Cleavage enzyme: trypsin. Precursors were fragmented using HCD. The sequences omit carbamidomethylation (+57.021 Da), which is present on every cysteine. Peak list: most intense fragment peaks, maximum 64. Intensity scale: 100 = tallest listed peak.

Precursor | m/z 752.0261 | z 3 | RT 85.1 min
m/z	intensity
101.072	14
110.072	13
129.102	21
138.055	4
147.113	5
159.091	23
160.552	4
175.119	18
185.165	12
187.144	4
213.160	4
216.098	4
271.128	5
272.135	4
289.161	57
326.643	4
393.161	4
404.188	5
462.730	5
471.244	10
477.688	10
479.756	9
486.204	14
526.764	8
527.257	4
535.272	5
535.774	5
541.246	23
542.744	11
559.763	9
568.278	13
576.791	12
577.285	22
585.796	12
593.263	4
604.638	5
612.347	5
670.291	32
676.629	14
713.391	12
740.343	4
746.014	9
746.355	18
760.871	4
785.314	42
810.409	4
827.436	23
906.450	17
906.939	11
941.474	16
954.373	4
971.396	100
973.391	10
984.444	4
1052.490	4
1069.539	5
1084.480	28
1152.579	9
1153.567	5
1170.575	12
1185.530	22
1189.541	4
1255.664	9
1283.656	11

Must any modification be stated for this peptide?
Nope.

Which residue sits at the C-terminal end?
Arginine (R)

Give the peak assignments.
971.396 y7
289.161 y2
785.314 y6
670.291 y5
1084.480 y8
159.091 immonium W
827.436 b7
541.246 y4
577.285 b10-NH3++
1185.530 y9
746.355 p-NH3+++
175.119 y1
941.474 b8
486.204 y7++
101.072 immonium Q
110.072 immonium H
713.391 b6
1170.575 b10
585.796 b10++
576.791 b10-H2O++
185.165 a2
542.744 y8++
471.244 b8++
477.688 y7-NH3++
746.014 p-H2O+++
1152.579 b10-H2O
526.764 b9-NH3++
535.774 b9++ isotope
535.272 b9++
1153.567 b10-NH3
612.347 b5
1069.539 b9
404.188 y3
462.730 b8-NH3++
271.128 y4++
326.643 y5-H2O++
393.161 y6++
593.263 y9++
954.373 y7-NH3
213.160 b2
272.135 y2-NH3
810.409 b7-NH3
216.098 internal TN

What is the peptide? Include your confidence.
VLRNETNNQTIWDEHDNR
Est. probability: 0.99

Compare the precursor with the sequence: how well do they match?
The m/z should be 752.0247 in theory, so the error is +1.9 ppm.

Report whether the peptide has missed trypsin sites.
1, located after R3.